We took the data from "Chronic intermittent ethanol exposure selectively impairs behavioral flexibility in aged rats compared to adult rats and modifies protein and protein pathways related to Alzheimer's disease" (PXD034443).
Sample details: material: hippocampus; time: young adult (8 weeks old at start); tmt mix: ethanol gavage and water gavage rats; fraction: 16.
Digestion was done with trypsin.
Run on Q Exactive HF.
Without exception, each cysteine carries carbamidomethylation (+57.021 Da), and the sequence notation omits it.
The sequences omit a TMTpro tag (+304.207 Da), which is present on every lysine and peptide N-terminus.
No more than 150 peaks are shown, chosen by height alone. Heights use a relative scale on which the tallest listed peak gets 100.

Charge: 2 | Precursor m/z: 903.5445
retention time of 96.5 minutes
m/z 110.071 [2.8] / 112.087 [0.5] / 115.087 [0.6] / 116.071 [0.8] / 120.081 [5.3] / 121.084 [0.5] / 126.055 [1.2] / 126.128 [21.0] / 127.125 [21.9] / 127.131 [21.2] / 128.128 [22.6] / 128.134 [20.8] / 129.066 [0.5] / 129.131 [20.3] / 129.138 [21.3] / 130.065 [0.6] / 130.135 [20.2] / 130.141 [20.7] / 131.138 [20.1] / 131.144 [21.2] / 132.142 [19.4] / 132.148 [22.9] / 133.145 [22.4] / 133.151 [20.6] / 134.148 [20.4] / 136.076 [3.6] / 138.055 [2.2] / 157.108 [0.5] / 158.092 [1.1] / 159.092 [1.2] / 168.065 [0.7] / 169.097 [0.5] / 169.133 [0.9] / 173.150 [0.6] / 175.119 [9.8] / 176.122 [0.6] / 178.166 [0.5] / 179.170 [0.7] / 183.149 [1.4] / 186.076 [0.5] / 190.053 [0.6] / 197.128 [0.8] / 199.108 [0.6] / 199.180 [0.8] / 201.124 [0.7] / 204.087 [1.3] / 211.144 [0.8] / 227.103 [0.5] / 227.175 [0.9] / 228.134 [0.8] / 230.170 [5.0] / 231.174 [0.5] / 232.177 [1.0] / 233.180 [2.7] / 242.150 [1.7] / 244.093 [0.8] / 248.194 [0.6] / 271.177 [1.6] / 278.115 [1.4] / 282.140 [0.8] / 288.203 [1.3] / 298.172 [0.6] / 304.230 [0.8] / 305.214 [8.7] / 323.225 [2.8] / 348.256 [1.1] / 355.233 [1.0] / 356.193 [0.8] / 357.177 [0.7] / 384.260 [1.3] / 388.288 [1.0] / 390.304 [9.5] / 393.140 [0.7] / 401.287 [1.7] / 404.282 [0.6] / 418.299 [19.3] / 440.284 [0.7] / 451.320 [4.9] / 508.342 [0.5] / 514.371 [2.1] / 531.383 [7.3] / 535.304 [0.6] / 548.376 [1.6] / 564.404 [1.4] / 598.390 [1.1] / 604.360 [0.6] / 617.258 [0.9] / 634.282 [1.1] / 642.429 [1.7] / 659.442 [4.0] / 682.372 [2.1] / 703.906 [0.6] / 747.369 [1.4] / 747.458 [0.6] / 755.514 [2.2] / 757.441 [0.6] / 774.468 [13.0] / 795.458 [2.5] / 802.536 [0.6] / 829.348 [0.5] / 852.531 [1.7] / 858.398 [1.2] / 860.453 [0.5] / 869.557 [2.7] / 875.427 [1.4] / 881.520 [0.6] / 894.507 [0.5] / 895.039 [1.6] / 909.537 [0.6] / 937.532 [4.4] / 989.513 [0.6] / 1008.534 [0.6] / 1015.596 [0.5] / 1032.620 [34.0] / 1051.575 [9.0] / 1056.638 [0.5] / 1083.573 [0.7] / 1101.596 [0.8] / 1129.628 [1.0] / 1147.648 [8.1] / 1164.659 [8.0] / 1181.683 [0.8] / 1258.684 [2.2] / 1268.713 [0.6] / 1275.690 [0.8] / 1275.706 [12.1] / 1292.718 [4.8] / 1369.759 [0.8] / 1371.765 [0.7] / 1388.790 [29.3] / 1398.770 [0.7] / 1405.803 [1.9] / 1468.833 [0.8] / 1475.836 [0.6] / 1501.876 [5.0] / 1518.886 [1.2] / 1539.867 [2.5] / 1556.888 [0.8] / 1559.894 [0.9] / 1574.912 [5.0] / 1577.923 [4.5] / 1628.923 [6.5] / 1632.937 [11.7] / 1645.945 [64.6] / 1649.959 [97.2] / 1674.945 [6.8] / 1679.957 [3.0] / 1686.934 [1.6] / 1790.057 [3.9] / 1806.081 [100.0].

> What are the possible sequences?
ILQDYNLQILLR
Match confidence: almost certain
Close rivals: none found

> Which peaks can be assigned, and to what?
175.119 [y1]; 288.203 [y2]; 401.287 [y3]; 514.371 [y4]; 642.429 [y5]; 755.514 [y6]; 869.557 [y7]; 1032.620 [y8]; 1147.648 [y9]; 1275.706 [y10]; 1388.790 [y11]; 418.299 [b1]; 531.383 [b2]; 659.442 [b3]; 774.468 [b4]; 937.532 [b5]; 1051.575 [b6]; 1164.659 [b7]; 1292.718 [b8]; 1405.803 [b9]; 1518.886 [b10]; 157.108 [y1-H2O]; 158.092 [y1-NH3]; 271.177 [y2-NH3]; 384.260 [y3-NH3]; 852.531 [y7-NH3]; 1015.596 [y8-NH3]; 1129.628 [y9-H2O]; 1258.684 [y10-NH3]; 1371.765 [y11-NH3]; 757.441 [b4-NH3]; 1275.690 [b8-NH3]; 390.304 [a1]; 909.537 [a5]; 895.039 [precursor-NH3++]; 1806.081 [precursor]; 355.233 [LQI internal]; 356.193 [NLQ internal]; 357.177 [LQD internal]; 393.140 [DYN internal]; 112.087 [Imm-R-NH3]; 136.076 [Imm-Y]; 305.214 [cleaved tag]; 126.128 [reporter]; 127.125 [reporter]; 127.131 [reporter]; 128.128 [reporter]; 128.134 [reporter]; 129.131 [reporter]; 129.138 [reporter]; 130.135 [reporter]; 130.141 [reporter]; 131.138 [reporter]; 131.144 [reporter]; 132.142 [reporter]; 132.148 [reporter]; 133.145 [reporter]; 133.151 [reporter]; 134.148 [reporter]; 176.122 [y1 isotope]

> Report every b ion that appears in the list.
b1, b2, b3, b4, b5, b6, b7, b8, b9 and b10.

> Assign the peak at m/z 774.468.
m/z 774.468: b4, the first 4 residues (ILQD), charge 1+.

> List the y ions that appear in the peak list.
y1, y2, y3, y4, y5, y6, y7, y8, y9, y10 and y11.